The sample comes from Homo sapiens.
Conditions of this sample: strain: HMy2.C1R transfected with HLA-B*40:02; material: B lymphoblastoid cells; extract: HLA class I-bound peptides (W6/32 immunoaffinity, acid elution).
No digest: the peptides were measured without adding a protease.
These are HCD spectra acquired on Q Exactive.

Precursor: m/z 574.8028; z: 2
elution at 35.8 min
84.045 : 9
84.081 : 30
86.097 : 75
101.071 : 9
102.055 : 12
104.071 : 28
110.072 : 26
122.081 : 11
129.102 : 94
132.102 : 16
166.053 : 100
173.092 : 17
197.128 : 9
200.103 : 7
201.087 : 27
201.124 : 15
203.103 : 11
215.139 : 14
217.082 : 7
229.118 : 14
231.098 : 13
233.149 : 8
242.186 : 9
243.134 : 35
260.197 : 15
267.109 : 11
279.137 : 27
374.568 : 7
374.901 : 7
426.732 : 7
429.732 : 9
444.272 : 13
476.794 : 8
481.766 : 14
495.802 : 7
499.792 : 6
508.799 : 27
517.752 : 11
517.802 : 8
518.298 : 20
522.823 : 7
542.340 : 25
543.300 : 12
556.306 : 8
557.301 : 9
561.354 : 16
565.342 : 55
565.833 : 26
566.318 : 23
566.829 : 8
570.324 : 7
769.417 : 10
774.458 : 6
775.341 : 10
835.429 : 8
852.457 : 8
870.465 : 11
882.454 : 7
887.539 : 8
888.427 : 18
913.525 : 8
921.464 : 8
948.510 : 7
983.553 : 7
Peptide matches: {"AELKQAQTLM[Oxidation]": 0.99}
Modifications: oxidation on M10 | Molecular formula: C48H85N13O17S | Share of listed intensity explained: 35% | Backbone bonds with an ion: 6 of 9 | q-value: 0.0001 | Protein: COMM domain-containing protein 4 (COMMD4, Q9H0A8) | Order taken from the database: A1-E2, K4-Q5, A6-Q7
Explained peaks:
84.045 : 9 <E-H2O immonium>
84.081 : 30 <K-NH3 immonium>
86.097 : 75 <L/I immonium>
101.071 : 9 <Q immonium>
102.055 : 12 <E immonium>
104.071 : 28 <n/a>
110.072 : 26 <n/a>
122.081 : 11 <n/a>
129.102 : 94 <n/a>
132.102 : 16 <n/a>
166.053 : 100 <y(1)>
173.092 : 17 <a(2)>
197.128 : 9 <n/a>
200.103 : 7 <n/a>
201.087 : 27 <b(2)>
201.124 : 15 <n/a>
203.103 : 11 <n/a>
215.139 : 14 <y(2)-CH4SO>
217.082 : 7 <n/a>
229.118 : 14 <n/a>
231.098 : 13 <n/a>
233.149 : 8 <n/a>
242.186 : 9 <n/a>
243.134 : 35 <n/a>
260.197 : 15 <n/a>
267.109 : 11 <n/a>
279.137 : 27 <y(2)>
374.568 : 7 <n/a>
374.901 : 7 <n/a>
426.732 : 7 <b(8)-H2O^2>
429.732 : 9 <n/a>
444.272 : 13 <n/a>
476.794 : 8 <n/a>
481.766 : 14 <n/a>
495.802 : 7 <n/a>
499.792 : 6 <n/a>
508.799 : 27 <n/a>
517.752 : 11 <n/a>
517.802 : 8 <n/a>
518.298 : 20 <n/a>
522.823 : 7 <n/a>
542.340 : 25 <n/a>
543.300 : 12 <n/a>
556.306 : 8 <n/a>
557.301 : 9 <n/a>
561.354 : 16 <n/a>
565.342 : 55 <n/a>
565.833 : 26 <n/a>
566.318 : 23 <n/a>
566.829 : 8 <n/a>
570.324 : 7 <b(5)>
769.417 : 10 <b(7)>
774.458 : 6 <n/a>
775.341 : 10 <n/a>
835.429 : 8 <y(7)>
852.457 : 8 <b(8)-H2O>
870.465 : 11 <b(8)>
882.454 : 7 <n/a>
887.539 : 8 <n/a>
888.427 : 18 <n/a>
913.525 : 8 <n/a>
921.464 : 8 <n/a>
948.510 : 7 <y(8)>
983.553 : 7 <b(9)>